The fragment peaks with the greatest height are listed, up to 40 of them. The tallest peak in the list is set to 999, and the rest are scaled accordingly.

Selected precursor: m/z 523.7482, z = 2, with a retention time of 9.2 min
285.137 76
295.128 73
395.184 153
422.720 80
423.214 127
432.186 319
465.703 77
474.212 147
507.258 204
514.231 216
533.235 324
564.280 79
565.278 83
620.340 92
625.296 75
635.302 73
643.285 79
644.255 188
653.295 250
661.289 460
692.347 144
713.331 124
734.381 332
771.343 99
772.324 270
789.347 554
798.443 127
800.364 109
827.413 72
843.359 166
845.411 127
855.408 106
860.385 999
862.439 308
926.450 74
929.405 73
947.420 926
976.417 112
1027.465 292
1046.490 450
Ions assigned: y2 at 295.128, y3 at 432.186, y4 at 533.235, y5 at 661.289, y6 at 789.347, y6^2+ at 395.184, y7 at 860.385, y8 at 947.420, y8^2+ at 474.212, y5-H2O at 643.285, y5-NH3 at 644.255, y6-H2O at 771.343, y6-NH3 at 772.324, y7-NH3 at 843.359, y8-H2O at 929.405, y8-NH3^2+ at 465.703, parent at 1046.490
Putative peptide: VSAQQTHFE
ID confidence: almost certain, 99%
Mods: none
Monoisotopic mass: 1045.4829 Da
Intensity explained: 62%
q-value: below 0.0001
Species: Akkermansia muciniphila

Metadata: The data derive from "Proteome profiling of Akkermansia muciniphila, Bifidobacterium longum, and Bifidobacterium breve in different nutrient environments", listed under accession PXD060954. Organism of origin: Akkermansia muciniphila ATCC BAA-835. The protease used was trypsin. Mass spectrometer: timsTOF Pro.